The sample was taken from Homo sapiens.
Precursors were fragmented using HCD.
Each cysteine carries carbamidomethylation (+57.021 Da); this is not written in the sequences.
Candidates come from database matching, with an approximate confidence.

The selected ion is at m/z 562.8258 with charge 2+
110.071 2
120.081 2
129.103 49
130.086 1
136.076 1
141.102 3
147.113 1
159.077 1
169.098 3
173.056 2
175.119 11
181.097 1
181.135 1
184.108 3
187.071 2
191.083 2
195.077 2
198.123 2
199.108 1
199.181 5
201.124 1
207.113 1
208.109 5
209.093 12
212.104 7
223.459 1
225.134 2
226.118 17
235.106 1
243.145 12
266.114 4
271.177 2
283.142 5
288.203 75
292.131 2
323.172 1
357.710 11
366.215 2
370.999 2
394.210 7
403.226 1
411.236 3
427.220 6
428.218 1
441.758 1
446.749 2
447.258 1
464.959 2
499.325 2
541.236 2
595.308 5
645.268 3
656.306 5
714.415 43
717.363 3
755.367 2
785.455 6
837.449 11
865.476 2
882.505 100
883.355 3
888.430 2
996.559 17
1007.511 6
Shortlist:
1) KNPAPTIDIR: 0.99
Modifications: none | Mass error: +1.9 ppm | Explained intensity: 72% | Bond coverage: 7 of 9
Interpreted peaks:
| m/z | ion |
|---|---|
| 882.505 | y8 |
| 288.203 | y2 |
| 714.415 | y6 |
| 996.559 | y9 |
| 226.118 | b2-NH3 |
| 243.145 | b2 |
| 175.119 | y1 |
| 837.449 | b8 |
| 357.710 | y6++ |
| 212.104 | internal NP |
| 394.210 | b4-NH3 |
| 427.220 | internal PTID |
| 785.455 | y7 |
| 595.308 | internal PAPTID |
| 283.142 | internal NPA |
| 411.236 | b4 |
| 141.102 | internal PA-CO |
| 169.098 | internal PA |
| 184.108 | internal NP-CO |
| 865.476 | y8-NH3 |
| 225.134 | b2-H2O |
| 271.177 | y2-NH3 |
| 441.758 | y8++ |
| 323.172 | b3-NH3 |
| 403.226 | y3 |
| 181.097 | internal PT-H2O |
| 199.108 | internal PT |